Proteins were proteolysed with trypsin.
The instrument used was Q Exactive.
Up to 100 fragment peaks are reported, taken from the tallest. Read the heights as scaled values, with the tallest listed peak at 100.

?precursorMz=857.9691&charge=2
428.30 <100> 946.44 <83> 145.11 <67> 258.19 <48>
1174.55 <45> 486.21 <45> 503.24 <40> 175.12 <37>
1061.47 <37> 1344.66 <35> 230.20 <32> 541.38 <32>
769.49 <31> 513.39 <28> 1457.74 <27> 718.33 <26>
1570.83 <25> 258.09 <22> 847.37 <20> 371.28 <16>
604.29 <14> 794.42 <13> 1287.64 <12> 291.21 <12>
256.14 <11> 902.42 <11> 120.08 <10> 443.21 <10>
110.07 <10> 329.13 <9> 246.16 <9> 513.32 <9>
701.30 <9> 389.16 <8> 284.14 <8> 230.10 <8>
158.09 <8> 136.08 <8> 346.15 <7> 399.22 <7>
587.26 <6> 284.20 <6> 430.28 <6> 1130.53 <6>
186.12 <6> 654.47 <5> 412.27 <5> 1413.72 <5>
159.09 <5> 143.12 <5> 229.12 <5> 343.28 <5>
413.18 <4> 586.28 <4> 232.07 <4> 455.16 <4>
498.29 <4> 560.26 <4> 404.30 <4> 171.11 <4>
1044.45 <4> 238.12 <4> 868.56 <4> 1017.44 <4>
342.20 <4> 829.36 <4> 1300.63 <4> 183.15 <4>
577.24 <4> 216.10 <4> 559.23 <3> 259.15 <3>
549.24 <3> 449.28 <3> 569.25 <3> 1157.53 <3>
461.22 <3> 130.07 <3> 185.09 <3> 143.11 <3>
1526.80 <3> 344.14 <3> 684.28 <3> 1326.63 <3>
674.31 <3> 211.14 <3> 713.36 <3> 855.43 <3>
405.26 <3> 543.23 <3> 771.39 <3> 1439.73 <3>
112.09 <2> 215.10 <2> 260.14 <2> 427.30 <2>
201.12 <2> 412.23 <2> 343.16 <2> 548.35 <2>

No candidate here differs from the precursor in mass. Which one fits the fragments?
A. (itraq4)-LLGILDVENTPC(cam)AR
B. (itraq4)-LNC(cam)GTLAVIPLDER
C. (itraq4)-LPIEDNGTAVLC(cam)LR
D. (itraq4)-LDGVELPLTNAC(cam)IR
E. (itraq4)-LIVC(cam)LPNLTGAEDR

Chosen: A ((itraq4)-LLGILDVENTPC(cam)AR). Tally of matched b and y ions: 19 for A, 3 for B, 3 for C, 3 for D and 5 for E.

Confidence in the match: very strong
Ions assigned:
ion	m/z
R-NH3 immonium	112.09
int(LG-CO)	143.12
intact tag	145.11
y1-NH3	158.09
int(LG)	171.11
y1	175.12
int(LD-CO)	201.12
int(DV)	215.10
int(NT)	216.10
int(LD)	229.12
int(PC(cam)-CO)	230.10
a1	230.20
int(C(cam)A)	232.07
y2	246.16
int(PC(cam))	258.09
b1	258.19
int(LGI)	284.20
int(PC(cam)A)	329.13
int(ILD)	342.20
int(VEN)	343.16
a2	343.28
int(DVE)	344.14
b2	371.28
y3-NH3	389.16
int(GILD)	399.22
b3	428.30
y4-NH3	486.21
y4	503.24
a4	513.39
b4	541.38
y5-H2O	586.28
y5-NH3	587.26
y5	604.29
b5	654.47
y6-NH3	701.30
y6	718.33
b6	769.49
y7-H2O	829.36
y7	847.37
b7	868.56
y8	946.44
y9-NH3	1044.45
y9	1061.47
y10-NH3	1157.53
y10	1174.55
y11	1287.64
y12	1344.66
y13-H2O	1439.73
y13	1457.74